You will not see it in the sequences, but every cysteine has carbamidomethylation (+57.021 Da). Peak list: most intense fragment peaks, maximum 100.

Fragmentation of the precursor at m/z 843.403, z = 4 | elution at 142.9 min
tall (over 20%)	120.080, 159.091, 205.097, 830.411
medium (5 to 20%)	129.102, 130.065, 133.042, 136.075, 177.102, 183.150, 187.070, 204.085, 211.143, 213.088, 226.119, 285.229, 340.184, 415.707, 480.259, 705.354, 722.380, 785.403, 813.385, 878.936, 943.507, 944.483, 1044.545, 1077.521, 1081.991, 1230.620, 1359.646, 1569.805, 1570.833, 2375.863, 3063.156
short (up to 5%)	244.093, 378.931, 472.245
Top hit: FGEENIEVYHSYFWPLEWTIPSRDNNK
Estimated confidence: probable, 90%
Modified residues: none
Monoisotopic mass: 3369.5731 Da
Matched intensity: 78%
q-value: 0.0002
Source protein: Thioredoxin reductase 1, cytoplasmic (TXNRD1, Q16881)
Residues: 544-570
Neutral mass: 3369.583 Da
Interpreted peaks:
830.411	y7
415.707	y7++
943.507	y8
472.245	y8++
1044.545	y9
1230.620	y10
1359.646	y11
1569.805	y13
785.403	y13++
205.097	b2
129.102	y1-H2O
813.385	y7-NH3
177.102	a2
183.150	internal PL-CO
187.070	internal GE
211.143	internal PL
244.093	internal EN
340.184	internal PLE
120.080	immonium F
136.075	immonium Y
159.091	immonium W

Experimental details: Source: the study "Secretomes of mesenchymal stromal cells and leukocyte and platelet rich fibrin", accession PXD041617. Organism of origin: Homo sapiens. Recorded for this sample: material: L-PRF conditioned medium; extract: conditioned medium, 3 kDa ultrafiltration. Proteolysis: trypsin. How were the spectra acquired? On LTQ Orbitrap Elite, using HCD.